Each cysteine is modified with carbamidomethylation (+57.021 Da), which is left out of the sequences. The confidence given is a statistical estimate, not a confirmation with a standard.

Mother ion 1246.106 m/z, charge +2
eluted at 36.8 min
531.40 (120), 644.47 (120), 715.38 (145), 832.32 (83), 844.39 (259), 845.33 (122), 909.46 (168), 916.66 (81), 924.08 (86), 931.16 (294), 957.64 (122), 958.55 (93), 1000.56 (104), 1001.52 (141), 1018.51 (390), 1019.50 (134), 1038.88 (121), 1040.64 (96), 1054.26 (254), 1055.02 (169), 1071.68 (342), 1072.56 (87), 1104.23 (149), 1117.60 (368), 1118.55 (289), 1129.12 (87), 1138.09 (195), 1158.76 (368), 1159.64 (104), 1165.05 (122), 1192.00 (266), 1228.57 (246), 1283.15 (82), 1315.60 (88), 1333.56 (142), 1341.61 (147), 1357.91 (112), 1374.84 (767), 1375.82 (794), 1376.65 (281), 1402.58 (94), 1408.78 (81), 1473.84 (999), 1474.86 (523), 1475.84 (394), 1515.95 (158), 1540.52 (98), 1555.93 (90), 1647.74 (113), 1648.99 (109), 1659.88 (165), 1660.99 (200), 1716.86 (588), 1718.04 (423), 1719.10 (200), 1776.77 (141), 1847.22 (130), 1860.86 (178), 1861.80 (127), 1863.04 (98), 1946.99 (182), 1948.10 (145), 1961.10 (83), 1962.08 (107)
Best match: DGIVCTEGWVESSNIEALELAAK
Posterior probability: 99%
Mods: only the fixed ones | Formula: C107H171N27O39S | Calculated monoisotopic mass: 2490.1948 Da | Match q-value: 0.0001 | Source protein: 1-(5-phosphoribosyl)-5-[(5-phosphoribosylamino)methylideneamino] imidazole-4-carboxamide isomerase (hisA, A0ABT5US75) | Protein positions: 132-154 | Observed mass: 2490.197 Da
Assignments: 531.40 = y5 | 644.47 = y6 | 715.38 = y7 | 832.32 = b8 | 957.64 = y9 | 958.55 = y9 iso1 | 1000.56 = b9-H2O | 1001.52 = b9-NH3 | 1018.51 = b9 | 1019.50 = b9 iso1 | 1054.26 = y19++ | 1071.68 = y10 | 1072.56 = y10 iso1 | 1117.60 = b10 | 1118.55 = b10 iso1 | 1158.76 = y11 | 1159.64 = y11 iso1 | 1228.57 = b11-H2O | 1315.60 = b12-H2O | 1333.56 = b12 | 1374.84 = y13 | 1375.82 = y13 iso1 | 1402.58 = b13-H2O | 1473.84 = y14 | 1474.86 = y14 iso1 | 1647.74 = b15 | 1659.88 = y15 | 1660.99 = y15 iso1 | 1716.86 = y16 | 1718.04 = y16 iso1 | 1776.77 = b16 | 1946.99 = y18 | 1948.10 = y18 iso1 | 1961.10 = b18 | 1962.08 = b18 iso1

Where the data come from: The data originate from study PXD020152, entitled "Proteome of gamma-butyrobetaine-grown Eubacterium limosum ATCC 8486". Biological source: Eubacterium limosum. Experimental condition: strain: ATCC 8486; genome: CP019962.1; material: cells; treatment: gamma-butyrobetaine as growth substrate; dose: 50 mM; medium: defined anaerobic low salt medium. Enzymatic digestion was performed using trypsin. Tandem mass spectra were obtained on Orbitrap Fusion. Expect fragment mass errors of up to 0.5 m/z.